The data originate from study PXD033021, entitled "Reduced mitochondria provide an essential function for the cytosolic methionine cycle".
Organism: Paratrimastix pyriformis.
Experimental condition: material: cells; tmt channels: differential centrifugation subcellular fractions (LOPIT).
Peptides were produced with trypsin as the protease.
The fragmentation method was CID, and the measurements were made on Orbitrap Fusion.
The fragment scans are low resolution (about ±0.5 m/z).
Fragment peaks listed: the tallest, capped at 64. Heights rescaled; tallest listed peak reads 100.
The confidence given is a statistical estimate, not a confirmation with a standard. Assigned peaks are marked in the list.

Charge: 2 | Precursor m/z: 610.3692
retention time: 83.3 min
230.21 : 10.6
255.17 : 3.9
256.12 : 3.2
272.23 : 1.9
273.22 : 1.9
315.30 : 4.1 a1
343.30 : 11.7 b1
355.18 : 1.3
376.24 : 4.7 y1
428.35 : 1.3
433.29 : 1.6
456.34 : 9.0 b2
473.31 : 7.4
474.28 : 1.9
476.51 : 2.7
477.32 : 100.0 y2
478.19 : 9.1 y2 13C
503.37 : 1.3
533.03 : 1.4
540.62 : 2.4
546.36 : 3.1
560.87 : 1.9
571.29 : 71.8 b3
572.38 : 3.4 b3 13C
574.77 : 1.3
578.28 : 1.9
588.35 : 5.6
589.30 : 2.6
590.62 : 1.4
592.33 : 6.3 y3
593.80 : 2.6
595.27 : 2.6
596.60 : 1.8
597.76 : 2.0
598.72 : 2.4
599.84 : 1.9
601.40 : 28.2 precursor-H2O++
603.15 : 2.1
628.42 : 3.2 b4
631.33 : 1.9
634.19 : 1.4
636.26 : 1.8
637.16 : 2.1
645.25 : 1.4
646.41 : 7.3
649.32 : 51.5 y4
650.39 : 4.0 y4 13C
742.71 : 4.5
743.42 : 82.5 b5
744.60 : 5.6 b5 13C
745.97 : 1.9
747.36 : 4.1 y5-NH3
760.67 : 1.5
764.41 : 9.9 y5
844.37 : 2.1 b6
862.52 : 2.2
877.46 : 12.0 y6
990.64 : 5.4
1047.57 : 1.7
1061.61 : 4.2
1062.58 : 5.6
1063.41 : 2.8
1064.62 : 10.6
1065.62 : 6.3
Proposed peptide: [TMT6plex]-LLDGN[Deamidated]TK[TMT6plex]
Reliability: very high, 99%
Alternatives: none
Formula: C48[13C]8H96N10[15N]2O17
Monoisotopic mass: 1218.7225 Da
Error: +1.1 ppm
Matched intensity: 75%
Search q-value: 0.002
From protein: Aminoacyl-histidine dipeptidase (PAPYR_4967, A0ABQ8UIW2)
Position in protein: 106-112
Organism: Paratrimastix pyriformis
Neutral mass: 1218.724 Da
Stretches of unproven order: none